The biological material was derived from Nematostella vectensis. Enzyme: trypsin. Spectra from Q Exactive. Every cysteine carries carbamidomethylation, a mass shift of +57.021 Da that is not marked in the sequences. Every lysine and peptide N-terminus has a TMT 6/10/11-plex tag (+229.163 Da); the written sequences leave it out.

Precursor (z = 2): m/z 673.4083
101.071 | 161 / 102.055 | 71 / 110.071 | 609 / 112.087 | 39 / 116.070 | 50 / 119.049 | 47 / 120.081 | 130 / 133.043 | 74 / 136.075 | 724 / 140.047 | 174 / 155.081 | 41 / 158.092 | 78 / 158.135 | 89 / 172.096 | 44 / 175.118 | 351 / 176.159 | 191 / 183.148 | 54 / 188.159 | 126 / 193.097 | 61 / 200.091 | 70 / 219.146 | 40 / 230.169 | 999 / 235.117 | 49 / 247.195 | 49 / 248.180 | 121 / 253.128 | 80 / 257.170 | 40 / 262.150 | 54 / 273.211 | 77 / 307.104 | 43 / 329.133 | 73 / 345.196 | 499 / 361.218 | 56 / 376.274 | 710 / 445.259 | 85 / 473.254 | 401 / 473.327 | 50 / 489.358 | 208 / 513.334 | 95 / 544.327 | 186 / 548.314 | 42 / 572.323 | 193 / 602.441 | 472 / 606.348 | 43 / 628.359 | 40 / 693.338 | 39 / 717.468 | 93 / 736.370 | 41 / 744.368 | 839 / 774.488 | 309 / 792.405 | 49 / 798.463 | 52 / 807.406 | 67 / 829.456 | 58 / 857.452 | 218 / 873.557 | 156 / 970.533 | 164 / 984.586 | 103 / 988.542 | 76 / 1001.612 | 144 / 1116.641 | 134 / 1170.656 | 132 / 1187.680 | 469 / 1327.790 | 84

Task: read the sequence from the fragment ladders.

Taking the precursor at m/z 673.4083 with its charge of 2+, we get a neutral mass of 1344.802 Da.

In the y series, reading runs from the C-terminus and begins at water plus a proton (19.018):
y1 376.274: +357.256 = K(+229.16)
y2 489.358: +113.084 = L/I
y3 602.441: +113.083 = L/I
y4 717.468: +115.027 = D
y5 774.488: +57.020 = G
y6 873.557: +99.069 = V
y7 1001.612: +128.055 = Q
Remaining mass between the last y ion and MH+: 344.20 = D with the terminal +229.16

Take a proton (1.007) as the start and read the b series from the N-terminus:
b1 345.196: +344.189 = D with the terminal +229.16
b2 473.254: +128.058 = Q
b3 572.323: +99.069 = V
b5 744.368: +172.045 = a gap, perhaps D + G
b6 857.452: +113.084 = L/I
b7 970.533: +113.081 = L/I
Spacing between the final b ion and MH+ minus water: 357.27 = K(+229.16)

The match is the peptide DQVGDLLK. Its calculated mass is 1344.802 Da. Telling L from I takes more than these masses.

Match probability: 99%
Interpreted peaks:
- Imm-Q, 101.071
- cleaved tag, 230.169
- b(1), 345.196
- y(1), 376.274
- a(2), 445.259
- b(2), 473.254
- y(2), 489.358
- a(3), 544.327
- b(3), 572.323
- y(3), 602.441
- y(4), 717.468
- b(5), 744.368
- y(5), 774.488
- a(6), 829.456
- b(6), 857.452
- y(6), 873.557
- b(7), 970.533
- y(7)-NH3, 984.586
- y(7), 1001.612